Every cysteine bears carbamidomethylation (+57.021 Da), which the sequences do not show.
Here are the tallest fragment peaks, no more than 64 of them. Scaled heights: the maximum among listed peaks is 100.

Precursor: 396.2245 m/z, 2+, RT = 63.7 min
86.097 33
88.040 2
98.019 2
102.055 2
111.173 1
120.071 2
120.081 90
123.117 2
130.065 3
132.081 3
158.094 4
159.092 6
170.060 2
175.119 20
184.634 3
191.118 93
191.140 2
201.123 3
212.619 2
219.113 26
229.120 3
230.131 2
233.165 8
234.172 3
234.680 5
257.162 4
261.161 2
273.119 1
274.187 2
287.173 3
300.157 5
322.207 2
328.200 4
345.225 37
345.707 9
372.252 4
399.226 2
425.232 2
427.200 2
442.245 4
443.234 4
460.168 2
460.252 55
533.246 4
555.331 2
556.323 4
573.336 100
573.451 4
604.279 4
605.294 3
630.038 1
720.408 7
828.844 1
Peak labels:
y5 573.336
a2 191.118
immonium F 120.081
y4 460.252
y3 345.225
immonium L/I 86.097
b2 219.113
y1 175.119
internal FL-CO 233.165
y6 720.408
internal LDA 300.157
y3-NH3 328.200
y2-NH3 257.162
y4-H2O 442.245
y1-NH3 158.094
y5²⁺ 287.173
internal LD-CO 201.123
internal LD 229.120
y2 274.187
immonium D 88.040
y5-H2O 555.331
internal FL 261.161
internal LDAV 399.226
Shortlist:
  AFLDAVR (99%)
Modified residues: none | Elemental formula: C36H58N10O10 | Precursor error: +0.9 ppm | Share of listed intensity explained: 86% | Bonds covered: 6 of 6 | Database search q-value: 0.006 | Protein match: Protein disulfide-isomerase (BV898_18808, A0A9X6NJJ5) | Measured neutral mass: 790.434 Da

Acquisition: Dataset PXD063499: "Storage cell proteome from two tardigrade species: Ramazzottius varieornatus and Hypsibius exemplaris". Organisms in this study: Ramazzottius varieornatus and Hypsibius exemplaris. Storage cells from 100 starved adults per replicate isolated in HBSS, filtered (35 µm), processed with iST kit (lysis, trypsin digestion); nanoLC C18 120 min gradient, Orbitrap Exploris 480 with FAIMS (CV -45/-60), DDA HCD. Protein cleavage by trypsin. Which instrument and fragmentation? Orbitrap Exploris 480 and HCD.